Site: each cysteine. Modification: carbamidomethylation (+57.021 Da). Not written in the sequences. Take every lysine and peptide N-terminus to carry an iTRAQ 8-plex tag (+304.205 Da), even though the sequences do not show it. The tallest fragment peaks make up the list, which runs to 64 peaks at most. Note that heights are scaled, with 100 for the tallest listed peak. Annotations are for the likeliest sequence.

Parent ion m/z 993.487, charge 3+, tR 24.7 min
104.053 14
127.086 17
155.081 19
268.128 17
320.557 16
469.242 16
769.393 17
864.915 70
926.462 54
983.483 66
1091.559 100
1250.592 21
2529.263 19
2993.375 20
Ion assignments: imm M (104.053); internal-GP-CO (127.086); internal-GP (155.081); internal-GPP[+15.9949] (268.128); y11^2 (469.242); y9 (769.393); y20^2 (864.915); b6 (926.462); b7 (983.483); y13 (1091.559); b10 (1250.592)
Sequence: GFTGMQGPP[+15.9949]GPP[+15.9949]GPSGEPGPAGASGPAGPR
Conf.: 30%
Could also be: other, 70%
Measured neutral mass: 2977.439 Da

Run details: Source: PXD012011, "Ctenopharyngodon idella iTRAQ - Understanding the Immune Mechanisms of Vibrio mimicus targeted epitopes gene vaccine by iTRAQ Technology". The sample was sourced from Ctenopharyngodon idella. enzyme=trypsin. Acquired on Q Exactive.